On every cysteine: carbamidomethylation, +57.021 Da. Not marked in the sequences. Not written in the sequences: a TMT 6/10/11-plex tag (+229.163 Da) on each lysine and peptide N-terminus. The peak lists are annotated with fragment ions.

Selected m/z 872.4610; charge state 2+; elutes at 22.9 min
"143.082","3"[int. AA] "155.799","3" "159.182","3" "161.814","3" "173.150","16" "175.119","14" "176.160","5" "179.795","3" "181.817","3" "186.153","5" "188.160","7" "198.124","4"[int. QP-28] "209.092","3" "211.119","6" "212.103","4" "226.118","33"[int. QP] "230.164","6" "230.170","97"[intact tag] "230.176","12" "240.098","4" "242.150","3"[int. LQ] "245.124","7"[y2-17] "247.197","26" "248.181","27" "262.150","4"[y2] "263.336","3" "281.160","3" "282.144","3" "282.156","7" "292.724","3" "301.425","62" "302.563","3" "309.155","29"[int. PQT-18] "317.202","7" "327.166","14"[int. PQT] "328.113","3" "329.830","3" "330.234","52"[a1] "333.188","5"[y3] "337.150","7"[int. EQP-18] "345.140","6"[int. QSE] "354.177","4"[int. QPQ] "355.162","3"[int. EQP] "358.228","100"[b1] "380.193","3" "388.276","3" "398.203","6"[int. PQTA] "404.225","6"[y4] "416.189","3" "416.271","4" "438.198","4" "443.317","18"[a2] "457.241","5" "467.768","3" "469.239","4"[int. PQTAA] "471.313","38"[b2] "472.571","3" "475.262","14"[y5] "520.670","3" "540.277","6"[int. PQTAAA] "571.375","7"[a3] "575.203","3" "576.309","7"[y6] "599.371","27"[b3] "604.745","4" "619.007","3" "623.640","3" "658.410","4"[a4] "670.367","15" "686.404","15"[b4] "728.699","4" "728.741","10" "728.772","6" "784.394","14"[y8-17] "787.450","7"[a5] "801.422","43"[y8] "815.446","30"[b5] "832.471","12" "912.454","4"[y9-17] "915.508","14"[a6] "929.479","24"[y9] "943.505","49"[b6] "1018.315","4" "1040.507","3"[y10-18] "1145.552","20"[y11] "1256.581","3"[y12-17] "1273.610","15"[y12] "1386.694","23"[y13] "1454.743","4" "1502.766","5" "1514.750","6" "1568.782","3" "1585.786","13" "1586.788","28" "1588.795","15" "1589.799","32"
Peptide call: QLQSEQPQTAAARS
How sure: firm
Modifications: only the fixed ones; Formula: C69[13C]4H123N22[15N]O26; Precursor error: -2.3 ppm; Share of listed intensity explained: 63%; Bond coverage: 11 of 13; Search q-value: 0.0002; Source protein: V-type proton ATPase subunit H (Atp6v1h, Q8BVE3); Position in protein: 470-483; Organism: Mus musculus; Order not shown by the fragments: P7-Q8, R13-S14

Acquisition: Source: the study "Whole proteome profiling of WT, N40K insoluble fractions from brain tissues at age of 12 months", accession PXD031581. Organism: Mus musculus. The sample: run type: fraction series; material: hippocampus; time: 12 months of age; extract: RIPA-insoluble fraction (8 M urea, 2% SDS); tmt mix: wild type and N40K transgenic; fraction: 28. Enzyme used for proteolysis: trypsin. The mass spectrometer used was Q Exactive HF, with HCD as the fragmentation method.